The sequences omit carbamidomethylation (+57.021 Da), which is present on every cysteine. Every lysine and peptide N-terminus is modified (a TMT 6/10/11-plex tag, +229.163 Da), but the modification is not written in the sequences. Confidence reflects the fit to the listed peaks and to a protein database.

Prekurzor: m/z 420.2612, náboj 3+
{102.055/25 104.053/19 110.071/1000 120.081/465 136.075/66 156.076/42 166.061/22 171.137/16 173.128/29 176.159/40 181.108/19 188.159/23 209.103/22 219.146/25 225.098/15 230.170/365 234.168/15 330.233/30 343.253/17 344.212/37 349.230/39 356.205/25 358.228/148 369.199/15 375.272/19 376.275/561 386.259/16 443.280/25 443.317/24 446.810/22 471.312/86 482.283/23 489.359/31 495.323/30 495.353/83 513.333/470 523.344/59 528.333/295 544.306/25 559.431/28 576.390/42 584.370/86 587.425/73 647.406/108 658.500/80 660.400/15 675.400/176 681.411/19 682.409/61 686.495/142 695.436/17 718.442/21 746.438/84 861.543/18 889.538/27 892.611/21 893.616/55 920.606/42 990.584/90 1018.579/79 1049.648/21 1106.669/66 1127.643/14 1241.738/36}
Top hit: QLGFAHK
P(correct): 0.99
Mods: only the fixed ones
Error: +1.5 ppm
Cleavages seen: 6 of 6
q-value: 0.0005
Precursor neutral mass: 1257.762 Da
Stretches of unproven order: none
Identified fragments: 110.071 immonium H | 376.275 y1+ | 513.333 y2+ | 120.081 immonium F | 230.170 cleaved tag | 528.333 b3+ | 675.400 b4+ | 358.228 b1+ | 647.406 a4+ | 584.370 y3+ | 471.312 b2+ | 746.438 b5+ | 330.233 a1+ | 495.323 y2-H2O+ | 443.317 a2+ | 209.103 int(AH) | 718.442 a5+ | 181.108 int(AH-CO)

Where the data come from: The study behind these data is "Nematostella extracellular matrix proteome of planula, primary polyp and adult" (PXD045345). The sample derives from Nematostella vectensis. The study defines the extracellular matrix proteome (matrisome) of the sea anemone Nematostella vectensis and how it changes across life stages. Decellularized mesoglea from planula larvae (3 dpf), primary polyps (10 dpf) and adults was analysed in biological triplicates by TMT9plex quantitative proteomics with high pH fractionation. Sample details: material: decellularized mesoglea (extracellular matrix). The digestion used trypsin. Acquisition instrument: Q Exactive.